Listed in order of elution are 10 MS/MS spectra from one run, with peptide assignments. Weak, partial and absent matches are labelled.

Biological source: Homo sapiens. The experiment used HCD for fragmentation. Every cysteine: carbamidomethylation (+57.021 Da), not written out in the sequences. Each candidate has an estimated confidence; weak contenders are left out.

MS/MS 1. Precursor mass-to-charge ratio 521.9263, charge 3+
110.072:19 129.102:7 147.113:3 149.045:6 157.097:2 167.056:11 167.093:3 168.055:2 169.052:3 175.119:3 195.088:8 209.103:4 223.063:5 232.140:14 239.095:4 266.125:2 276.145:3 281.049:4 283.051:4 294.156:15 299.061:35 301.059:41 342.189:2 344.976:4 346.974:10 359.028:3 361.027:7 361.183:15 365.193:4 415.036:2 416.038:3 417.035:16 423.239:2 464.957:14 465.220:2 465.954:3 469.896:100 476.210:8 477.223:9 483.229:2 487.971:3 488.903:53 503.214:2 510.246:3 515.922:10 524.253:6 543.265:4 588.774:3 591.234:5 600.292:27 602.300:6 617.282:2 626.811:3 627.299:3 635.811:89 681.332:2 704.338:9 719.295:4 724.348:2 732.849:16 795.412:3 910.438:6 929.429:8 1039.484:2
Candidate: VGHANRPLQDDEGR, 99%
Matched intensity: 66%; From protein: U5 small nuclear ribonucleoprotein 200 kDa helicase (SNRNP200, O75643); Measured neutral mass: 1562.757 Da
Annotation:
110.072 19 immonium H
129.102 7 a2
147.113 3 unknown
149.045 6 unknown
157.097 2 b2
167.056 11 unknown
167.093 3 int(GH-CO)
168.055 2 unknown
169.052 3 unknown
175.119 3 y1
195.088 8 int(GH)
209.103 4 int(HA)
223.063 5 unknown
232.140 14 y2
239.095 4 unknown
266.125 2 int(GHA)
276.145 3 b3-H2O
281.049 4 unknown
283.051 4 unknown
294.156 15 b3
299.061 35 unknown
301.059 41 unknown
342.189 2 int(ANR)
344.976 4 unknown
346.974 10 unknown
359.028 3 unknown
361.027 7 unknown
361.183 15 y3
365.193 4 b4
415.036 2 unknown
416.038 3 unknown
417.035 16 unknown
423.239 2 b8^2+
464.957 14 unknown
465.220 2 y8^2+
465.954 3 unknown
469.896 100 y12^3+
476.210 8 y4
477.223 9 unknown
483.229 2 unknown
487.971 3 unknown
488.903 53 y13^3+
503.214 2 unknown
510.246 3 unknown
515.922 10 precursor-H2O^3+
524.253 6 unknown
543.265 4 y9^2+
588.774 3 unknown
591.234 5 y5
600.292 27 y10^2+
602.300 6 b11^2+
617.282 2 unknown
626.811 3 y11-H2O^2+
627.299 3 y11-NH3^2+
635.811 89 y11^2+
681.332 2 unknown
704.338 9 y12^2+
719.295 4 y6
724.348 2 unknown
732.849 16 y13^2+
795.412 3 unknown
910.438 6 unknown
929.429 8 y8
1039.484 2 unknown

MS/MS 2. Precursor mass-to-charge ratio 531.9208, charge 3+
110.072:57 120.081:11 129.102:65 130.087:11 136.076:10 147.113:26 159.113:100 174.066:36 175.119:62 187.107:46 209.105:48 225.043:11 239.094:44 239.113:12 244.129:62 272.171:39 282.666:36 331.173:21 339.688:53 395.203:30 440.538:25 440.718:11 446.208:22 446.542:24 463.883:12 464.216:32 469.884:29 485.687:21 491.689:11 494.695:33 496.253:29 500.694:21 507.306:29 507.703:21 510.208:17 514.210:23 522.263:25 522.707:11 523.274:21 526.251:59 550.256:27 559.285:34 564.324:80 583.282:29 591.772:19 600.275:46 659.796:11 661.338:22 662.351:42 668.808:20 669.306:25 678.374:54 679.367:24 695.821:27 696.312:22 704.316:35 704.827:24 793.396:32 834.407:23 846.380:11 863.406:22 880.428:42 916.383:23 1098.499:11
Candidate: SVAHTSMSDNGGFKR, 99%
Matched intensity: 61%; From protein: U5 small nuclear ribonucleoprotein TSSC4 (TSSC4, Q9Y5U2); Measured neutral mass: 1592.741 Da
Annotation:
110.072 57 immonium H
120.081 11 immonium F
129.102 65 unknown
130.087 11 unknown
136.076 10 unknown
147.113 26 unknown
159.113 100 a2
174.066 36 unknown
175.119 62 y1
187.107 46 b2
209.105 48 int(AH)
225.043 11 unknown
239.094 44 unknown
239.113 12 int(HT)
244.129 62 unknown
272.171 39 unknown
282.666 36 y5^2+
331.173 21 y6-NH3^2+
339.688 53 y6^2+
395.203 30 b4
440.538 25 unknown
440.718 11 y8^2+
446.208 22 y12^3+
446.542 24 y12^3+ 13C
463.883 12 unknown
464.216 32 unknown
469.884 29 y13^3+
485.687 21 unknown
491.689 11 unknown
494.695 33 unknown
496.253 29 b5
500.694 21 unknown
507.306 29 y4
507.703 21 unknown
510.208 17 unknown
514.210 23 unknown
522.263 25 unknown
522.707 11 unknown
523.274 21 unknown
526.251 59 precursor-NH3^3+
550.256 27 unknown
559.285 34 unknown
564.324 80 y5
583.282 29 b6
591.772 19 y11-NH3^2+
600.275 46 y11^2+
659.796 11 y12-H2O^2+
661.338 22 y6-NH3
662.351 42 unknown
668.808 20 y12^2+
669.306 25 y12^2+ 13C
678.374 54 y6
679.367 24 unknown
695.821 27 y13-NH3^2+
696.312 22 b7-H2O
704.316 35 y13^2+
704.827 24 unknown
793.396 32 y7
834.407 23 unknown
846.380 11 unknown
863.406 22 y8-NH3
880.428 42 y8
916.383 23 b9
1098.499 11 y10

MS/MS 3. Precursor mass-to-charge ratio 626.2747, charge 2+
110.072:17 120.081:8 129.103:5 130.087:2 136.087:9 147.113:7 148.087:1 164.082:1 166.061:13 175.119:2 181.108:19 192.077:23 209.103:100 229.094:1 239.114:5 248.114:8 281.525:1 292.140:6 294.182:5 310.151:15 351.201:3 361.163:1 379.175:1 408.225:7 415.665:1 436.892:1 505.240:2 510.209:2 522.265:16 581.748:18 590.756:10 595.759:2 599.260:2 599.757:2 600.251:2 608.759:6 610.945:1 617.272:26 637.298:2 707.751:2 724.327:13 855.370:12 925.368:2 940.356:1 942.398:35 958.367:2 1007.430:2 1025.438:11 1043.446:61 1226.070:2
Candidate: AHTSMSDNGGFK, 99%
Matched intensity: 84%; From protein: U5 small nuclear ribonucleoprotein TSSC4 (TSSC4, Q9Y5U2); Measured neutral mass: 1250.535 Da
Annotation:
110.072 17 immonium H
120.081 8 immonium F
129.103 5 y1-H2O
130.087 2 y1-NH3
136.087 9 unknown
147.113 7 y1
148.087 1 unknown
164.082 1 unknown
166.061 13 unknown
175.119 2 unknown
181.108 19 a2
192.077 23 unknown
209.103 100 b2
229.094 1 int(NGG)
239.114 5 int(HT)
248.114 8 unknown
281.525 1 unknown
292.140 6 b3-H2O
294.182 5 y2
310.151 15 b3
351.201 3 y3
361.163 1 unknown
379.175 1 b4-H2O
408.225 7 y4
415.665 1 unknown
436.892 1 unknown
505.240 2 y5-NH3
510.209 2 b5-H2O
522.265 16 y5
581.748 18 y11-H2O^2+
590.756 10 y11^2+
595.759 2 unknown
599.260 2 unknown
599.757 2 unknown
600.251 2 unknown
608.759 6 unknown
610.945 1 unknown
617.272 26 precursor-H2O^2+
637.298 2 y6
707.751 2 unknown
724.327 13 y7
855.370 12 y8
925.368 2 y9-NH3
940.356 1 b10-H2O
942.398 35 y9
958.367 2 b10
1007.430 2 unknown
1025.438 11 y10-H2O
1043.446 61 y10
1226.070 2 unknown

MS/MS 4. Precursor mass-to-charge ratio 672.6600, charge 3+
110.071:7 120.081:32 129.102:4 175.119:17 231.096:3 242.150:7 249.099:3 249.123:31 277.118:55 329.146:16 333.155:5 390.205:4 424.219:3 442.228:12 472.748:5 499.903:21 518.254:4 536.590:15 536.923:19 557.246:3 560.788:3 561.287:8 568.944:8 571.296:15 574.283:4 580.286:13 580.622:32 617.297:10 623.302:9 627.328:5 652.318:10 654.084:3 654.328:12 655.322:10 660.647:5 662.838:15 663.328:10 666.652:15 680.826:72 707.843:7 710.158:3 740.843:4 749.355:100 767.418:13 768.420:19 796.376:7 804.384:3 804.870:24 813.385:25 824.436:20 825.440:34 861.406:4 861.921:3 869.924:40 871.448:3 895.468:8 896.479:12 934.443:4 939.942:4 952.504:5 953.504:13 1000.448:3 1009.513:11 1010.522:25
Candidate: MRTERFGQ(+0.98)GGAGPVGGQGPR, 55% or MRTERFGQGGAGPVGGQGPR via the M+1 peak, 35%
From protein: Splicing factor, proline- and glutamine-rich (SFPQ, P23246); Measured neutral mass: 2014.958 Da
Annotation, assuming the first:
110.071 7 unknown
120.081 32 immonium F
129.102 4 unknown
175.119 17 y1
231.096 3 unknown
242.150 7 unknown
249.099 3 unknown
249.123 31 y5-NH3^2+
277.118 55 unknown
329.146 16 unknown
333.155 5 unknown
390.205 4 unknown
424.219 3 unknown
442.228 12 unknown
472.748 5 unknown
499.903 21 unknown
518.254 4 unknown
536.590 15 unknown
536.923 19 unknown
557.246 3 unknown
560.788 3 unknown
561.287 8 unknown
568.944 8 unknown
571.296 15 y6
574.283 4 unknown
580.286 13 unknown
580.622 32 unknown
617.297 10 unknown
623.302 9 unknown
627.328 5 unknown
652.318 10 unknown
654.084 3 unknown
654.328 12 unknown
655.322 10 unknown
660.647 5 unknown
662.838 15 unknown
663.328 10 unknown
666.652 15 unknown
680.826 72 unknown
707.843 7 unknown
710.158 3 unknown
740.843 4 unknown
749.355 100 unknown
767.418 13 y8
768.420 19 unknown
796.376 7 unknown
804.384 3 b6-NH3
804.870 24 unknown
813.385 25 unknown
824.436 20 y9
825.440 34 unknown
861.406 4 b7-NH3
861.921 3 unknown
869.924 40 unknown
871.448 3 unknown
895.468 8 y10
896.479 12 unknown
934.443 4 unknown
939.942 4 unknown
952.504 5 y11
953.504 13 unknown
1000.448 3 unknown
1009.513 11 y12
1010.522 25 unknown

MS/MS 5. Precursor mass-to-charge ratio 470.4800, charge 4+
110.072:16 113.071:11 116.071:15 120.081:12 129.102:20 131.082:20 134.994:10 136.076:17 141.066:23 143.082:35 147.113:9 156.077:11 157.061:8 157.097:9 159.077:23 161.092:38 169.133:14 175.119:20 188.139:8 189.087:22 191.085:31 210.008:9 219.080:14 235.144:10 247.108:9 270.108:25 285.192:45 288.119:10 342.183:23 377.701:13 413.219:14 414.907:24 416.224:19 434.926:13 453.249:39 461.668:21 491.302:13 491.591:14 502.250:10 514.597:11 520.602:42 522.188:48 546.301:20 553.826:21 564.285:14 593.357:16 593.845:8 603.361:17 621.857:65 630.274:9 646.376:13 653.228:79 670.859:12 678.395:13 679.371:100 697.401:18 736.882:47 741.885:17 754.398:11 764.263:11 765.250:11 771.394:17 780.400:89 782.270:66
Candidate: TSMSDN(+0.98)GGFKRPLAPSGR, 90%
Matched intensity: 47%; From protein: U5 small nuclear ribonucleoprotein TSSC4 (TSSC4, Q9Y5U2); Measured neutral mass: 1877.891 Da
Annotation:
110.072 16 unknown
113.071 11 unknown
116.071 15 unknown
120.081 12 immonium F
129.102 20 unknown
131.082 20 unknown
134.994 10 unknown
136.076 17 unknown
141.066 23 unknown
143.082 35 unknown
147.113 9 unknown
156.077 11 unknown
157.061 8 unknown
157.097 9 unknown
159.077 23 unknown
161.092 38 a2
169.133 14 unknown
175.119 20 y1
188.139 8 unknown
189.087 22 b2
191.085 31 int(SM-CO)
210.008 9 unknown
219.080 14 int(SM)
235.144 10 unknown
247.108 9 unknown
270.108 25 unknown
285.192 45 unknown
288.119 10 unknown
342.183 23 unknown
377.701 13 unknown
413.219 14 unknown
414.907 24 y12^3+
416.224 19 y4
434.926 13 unknown
453.249 39 y13^3+
461.668 21 unknown
491.302 13 y9^2+
491.591 14 y14^3+
502.250 10 unknown
514.597 11 unknown
520.602 42 y15^3+
522.188 48 b5
546.301 20 unknown
553.826 21 unknown
564.285 14 y16^3+
593.357 16 unknown
593.845 8 unknown
603.361 17 unknown
621.857 65 y12^2+
630.274 9 unknown
646.376 13 unknown
653.228 79 unknown
670.859 12 y13-NH3^2+
678.395 13 unknown
679.371 100 y13^2+
697.401 18 y7
736.882 47 y14^2+
741.885 17 unknown
754.398 11 unknown
764.263 11 unknown
765.250 11 unknown
771.394 17 y15-H2O^2+
780.400 89 y15^2+
782.270 66 unknown

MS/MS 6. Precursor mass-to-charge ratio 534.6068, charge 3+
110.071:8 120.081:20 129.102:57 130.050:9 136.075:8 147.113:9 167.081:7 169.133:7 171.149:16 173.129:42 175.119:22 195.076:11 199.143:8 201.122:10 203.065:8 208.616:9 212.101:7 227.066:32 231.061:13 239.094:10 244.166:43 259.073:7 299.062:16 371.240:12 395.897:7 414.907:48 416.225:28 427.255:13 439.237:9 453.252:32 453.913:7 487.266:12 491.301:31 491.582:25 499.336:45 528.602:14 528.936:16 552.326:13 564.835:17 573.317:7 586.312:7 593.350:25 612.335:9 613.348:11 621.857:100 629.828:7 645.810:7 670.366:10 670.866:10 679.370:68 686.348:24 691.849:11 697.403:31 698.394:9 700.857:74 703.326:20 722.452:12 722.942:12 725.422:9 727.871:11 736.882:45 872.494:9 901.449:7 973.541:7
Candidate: (+43.01)-SDNGGFKRPLAPSGR, 90%
Matched intensity: 34%; From protein: U5 small nuclear ribonucleoprotein TSSC4 (TSSC4, Q9Y5U2); Measured neutral mass: 1600.799 Da
Annotation:
110.071 8 unknown
120.081 20 immonium F
129.102 57 unknown
130.050 9 unknown
136.075 8 unknown
147.113 9 unknown
167.081 7 unknown
169.133 7 unknown
171.149 16 unknown
173.129 42 unknown
175.119 22 y1
195.076 11 unknown
199.143 8 unknown
201.122 10 unknown
203.065 8 unknown
208.616 9 y4^2+
212.101 7 unknown
227.066 32 unknown
231.061 13 unknown
239.094 10 unknown
244.166 43 unknown
259.073 7 unknown
299.062 16 unknown
371.240 12 unknown
395.897 7 unknown
414.907 48 y12^3+
416.225 28 y4
427.255 13 y8^2+
439.237 9 unknown
453.252 32 unknown
453.913 7 unknown
487.266 12 y5
491.301 31 y9^2+
491.582 25 unknown
499.336 45 unknown
528.602 14 precursor-H2O^3+
528.936 16 precursor-NH3^3+
552.326 13 unknown
564.835 17 y10^2+
573.317 7 unknown
586.312 7 unknown
593.350 25 y11^2+
612.335 9 unknown
613.348 11 y12-NH3^2+
621.857 100 y12^2+
629.828 7 unknown
645.810 7 unknown
670.366 10 y13-NH3^2+
670.866 10 y13-NH3^2+ 13C
679.370 68 unknown
686.348 24 unknown
691.849 11 unknown
697.403 31 y7
698.394 9 unknown
700.857 74 unknown
703.326 20 unknown
722.452 12 unknown
722.942 12 unknown
725.422 9 unknown
727.871 11 y14-NH3^2+
736.882 45 unknown
872.494 9 unknown
901.449 7 unknown
973.541 7 unknown

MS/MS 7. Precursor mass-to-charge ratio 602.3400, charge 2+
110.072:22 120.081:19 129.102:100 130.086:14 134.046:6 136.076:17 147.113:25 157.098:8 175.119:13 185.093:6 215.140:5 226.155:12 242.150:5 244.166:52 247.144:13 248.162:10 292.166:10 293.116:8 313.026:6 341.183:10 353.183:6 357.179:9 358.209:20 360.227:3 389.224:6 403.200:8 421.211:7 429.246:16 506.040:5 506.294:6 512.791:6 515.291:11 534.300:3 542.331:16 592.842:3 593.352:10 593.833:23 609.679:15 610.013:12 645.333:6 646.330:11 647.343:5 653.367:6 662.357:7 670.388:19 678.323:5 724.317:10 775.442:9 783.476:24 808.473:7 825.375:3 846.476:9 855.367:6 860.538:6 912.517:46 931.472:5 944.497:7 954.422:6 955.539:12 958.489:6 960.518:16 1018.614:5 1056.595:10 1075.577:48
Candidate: KYELQLANPK, 99%
Matched intensity: 64%; From protein: Pre-mRNA-processing-splicing factor 8 (PRPF8, Q6P2Q9); Measured neutral mass: 1202.665 Da
Annotation:
110.072 22 unknown
120.081 19 unknown
129.102 100 y1-H2O
130.086 14 y1-NH3
134.046 6 unknown
136.076 17 immonium Y
147.113 25 y1
157.098 8 unknown
175.119 13 unknown
185.093 6 unknown
215.140 5 unknown
226.155 12 y2-H2O
242.150 5 int(LQ)
244.166 52 y2
247.144 13 unknown
248.162 10 unknown
292.166 10 b2
293.116 8 int(YE)
313.026 6 unknown
341.183 10 y3-NH3
353.183 6 unknown
357.179 9 unknown
358.209 20 y3
360.227 3 unknown
389.224 6 unknown
403.200 8 b3-H2O
421.211 7 b3
429.246 16 y4
506.040 5 unknown
506.294 6 unknown
512.791 6 unknown
515.291 11 unknown
534.300 3 b4
542.331 16 y5
592.842 3 unknown
593.352 10 unknown
593.833 23 precursor-NH3^2+
609.679 15 unknown
610.013 12 unknown
645.333 6 b5-NH3
646.330 11 unknown
647.343 5 unknown
653.367 6 y6-NH3
662.357 7 b5
670.388 19 y6
678.323 5 unknown
724.317 10 unknown
775.442 9 b6
783.476 24 y7
808.473 7 unknown
825.375 3 unknown
846.476 9 b7
855.367 6 unknown
860.538 6 unknown
912.517 46 y8
931.472 5 unknown
944.497 7 unknown
954.422 6 unknown
955.539 12 unknown
958.489 6 unknown
960.518 16 b8
1018.614 5 unknown
1056.595 10 unknown
1075.577 48 y9

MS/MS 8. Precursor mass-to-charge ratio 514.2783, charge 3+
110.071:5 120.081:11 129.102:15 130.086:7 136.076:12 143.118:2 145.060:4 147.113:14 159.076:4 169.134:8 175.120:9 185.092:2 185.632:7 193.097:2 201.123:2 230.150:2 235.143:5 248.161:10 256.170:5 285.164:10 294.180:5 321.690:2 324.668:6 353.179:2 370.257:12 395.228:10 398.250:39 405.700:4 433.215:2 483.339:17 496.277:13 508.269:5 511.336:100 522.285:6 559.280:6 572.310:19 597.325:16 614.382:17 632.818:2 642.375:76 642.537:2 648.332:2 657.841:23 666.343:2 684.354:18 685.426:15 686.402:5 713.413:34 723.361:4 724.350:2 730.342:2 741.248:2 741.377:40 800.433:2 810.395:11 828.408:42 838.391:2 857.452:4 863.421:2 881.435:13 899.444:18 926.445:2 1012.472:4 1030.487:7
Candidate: RQILMASGSTTFTK, 99%
Matched intensity: 78%; From protein: Pre-mRNA-processing-splicing factor 8 (PRPF8, Q6P2Q9); Measured neutral mass: 1539.813 Da
Annotation:
110.071 5 unknown
120.081 11 immonium F
129.102 15 y1-H2O
130.086 7 y1-NH3
136.076 12 unknown
143.118 2 unknown
145.060 4 int(SG)
147.113 14 y1
159.076 4 int(AS)
169.134 8 unknown
175.120 9 unknown
185.092 2 unknown
185.632 7 unknown
193.097 2 unknown
201.123 2 unknown
230.150 2 y2-H2O
235.143 5 unknown
248.161 10 y2
256.170 5 b4^2+
285.164 10 b2
294.180 5 unknown
321.690 2 b5^2+
324.668 6 unknown
353.179 2 unknown
370.257 12 a3
395.228 10 y3
398.250 39 b3
405.700 4 y8-H2O^2+
433.215 2 unknown
483.339 17 a4
496.277 13 y4
508.269 5 precursor-H2O^3+
511.336 100 b4
522.285 6 unknown
559.280 6 unknown
572.310 19 unknown
597.325 16 y5
614.382 17 a5
632.818 2 unknown
642.375 76 b5
642.537 2 unknown
648.332 2 unknown
657.841 23 unknown
666.343 2 y6-H2O
684.354 18 y6
685.426 15 unknown
686.402 5 unknown
713.413 34 b6
723.361 4 y7-H2O
724.350 2 y7-NH3
730.342 2 unknown
741.248 2 unknown
741.377 40 y7
800.433 2 unknown
810.395 11 y8-H2O
828.408 42 y8
838.391 2 unknown
857.452 4 unknown
863.421 2 unknown
881.435 13 y9-H2O
899.444 18 y9
926.445 2 unknown
1012.472 4 y10-H2O
1030.487 7 y10

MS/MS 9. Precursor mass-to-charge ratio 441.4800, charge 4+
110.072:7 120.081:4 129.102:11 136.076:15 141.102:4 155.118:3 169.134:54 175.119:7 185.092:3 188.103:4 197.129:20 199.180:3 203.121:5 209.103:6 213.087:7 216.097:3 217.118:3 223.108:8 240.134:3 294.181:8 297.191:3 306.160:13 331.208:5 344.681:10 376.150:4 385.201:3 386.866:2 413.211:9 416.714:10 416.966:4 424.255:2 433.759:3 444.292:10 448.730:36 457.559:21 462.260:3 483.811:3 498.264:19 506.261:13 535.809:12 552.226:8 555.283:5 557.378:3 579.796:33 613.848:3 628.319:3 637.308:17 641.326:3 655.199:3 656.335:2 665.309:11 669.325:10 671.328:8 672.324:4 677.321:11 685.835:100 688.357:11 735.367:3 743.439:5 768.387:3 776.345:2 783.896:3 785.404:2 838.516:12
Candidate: VPPVPDYVAHPERWT, 99%
Matched intensity: 70%; From protein: U5 small nuclear ribonucleoprotein TSSC4 (TSSC4, Q9Y5U2); Measured neutral mass: 1761.891 Da
Annotation:
110.072 7 immonium H
120.081 4 unknown
129.102 11 unknown
136.076 15 immonium Y
141.102 4 unknown
155.118 3 unknown
169.134 54 a2
175.119 7 unknown
185.092 3 int(PD-CO)
188.103 4 unknown
197.129 20 b2
199.180 3 unknown
203.121 5 unknown
209.103 6 int(AH)
213.087 7 int(PD)
216.097 3 unknown
217.118 3 unknown
223.108 8 unknown
240.134 3 unknown
294.181 8 b3
297.191 3 unknown
306.160 13 int(AHP)
331.208 5 unknown
344.681 10 y5^2+
376.150 4 unknown
385.201 3 unknown
386.866 2 y9^3+
413.211 9 y6^2+
416.714 10 y14^4+
416.966 4 y14^4+ 13C
424.255 2 unknown
433.759 3 unknown
444.292 10 unknown
448.730 36 y7^2+
457.559 21 y11^3+
462.260 3 unknown
483.811 3 unknown
498.264 19 y8^2+
506.261 13 unknown
535.809 12 unknown
552.226 8 unknown
555.283 5 y14^3+
557.378 3 unknown
579.796 33 y9^2+
613.848 3 unknown
628.319 3 unknown
637.308 17 y10^2+
641.326 3 unknown
655.199 3 unknown
656.335 2 unknown
665.309 11 unknown
669.325 10 unknown
671.328 8 y5-NH3
672.324 4 unknown
677.321 11 y11-NH3^2+
685.835 100 y11^2+
688.357 11 y5
735.367 3 y12^2+
743.439 5 unknown
768.387 3 b7
776.345 2 unknown
783.896 3 y13^2+
785.404 2 unknown
838.516 12 unknown

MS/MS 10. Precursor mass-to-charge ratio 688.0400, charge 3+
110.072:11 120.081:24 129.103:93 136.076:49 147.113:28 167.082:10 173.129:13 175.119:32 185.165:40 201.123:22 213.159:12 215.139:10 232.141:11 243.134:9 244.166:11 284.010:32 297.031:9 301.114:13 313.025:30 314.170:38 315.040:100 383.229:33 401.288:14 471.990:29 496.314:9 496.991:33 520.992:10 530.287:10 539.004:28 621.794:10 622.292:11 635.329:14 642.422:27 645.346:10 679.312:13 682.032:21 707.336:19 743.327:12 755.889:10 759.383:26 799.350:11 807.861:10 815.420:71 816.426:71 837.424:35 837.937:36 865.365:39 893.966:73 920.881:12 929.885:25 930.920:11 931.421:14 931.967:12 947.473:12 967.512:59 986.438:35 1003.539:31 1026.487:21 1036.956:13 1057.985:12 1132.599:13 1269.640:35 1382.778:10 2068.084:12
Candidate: KFLYQLHETEKEDLIR, 99%
Matched intensity: 30%; From protein: U5 small nuclear ribonucleoprotein 200 kDa helicase (SNRNP200, O75643); Measured neutral mass: 2061.098 Da
Annotation:
110.072 11 immonium H
120.081 24 immonium F
129.103 93 unknown
136.076 49 immonium Y
147.113 28 unknown
167.082 10 unknown
173.129 13 unknown
175.119 32 y1
185.165 40 unknown
201.123 22 unknown
213.159 12 unknown
215.139 10 unknown
232.141 11 unknown
243.134 9 unknown
244.166 11 unknown
284.010 32 unknown
297.031 9 unknown
301.114 13 unknown
313.025 30 unknown
314.170 38 y5-H2O^2+
315.040 100 unknown
383.229 33 unknown
401.288 14 y3
471.990 29 unknown
496.314 9 unknown
496.991 33 unknown
520.992 10 unknown
530.287 10 b8^2+
539.004 28 unknown
621.794 10 unknown
622.292 11 unknown
635.329 14 y10^2+
642.422 27 unknown
645.346 10 y5
679.312 13 unknown
682.032 21 precursor-H2O^3+
707.336 19 unknown
743.327 12 unknown
755.889 10 y12^2+
759.383 26 unknown
799.350 11 unknown
807.861 10 unknown
815.420 71 unknown
816.426 71 unknown
837.424 35 y13^2+
837.937 36 unknown
865.365 39 unknown
893.966 73 y14^2+
920.881 12 unknown
929.885 25 unknown
930.920 11 unknown
931.421 14 unknown
931.967 12 unknown
947.473 12 unknown
967.512 59 y15^2+
986.438 35 unknown
1003.539 31 y8
1026.487 21 unknown
1036.956 13 unknown
1057.985 12 unknown
1132.599 13 y9
1269.640 35 y10
1382.778 10 unknown
2068.084 12 unknown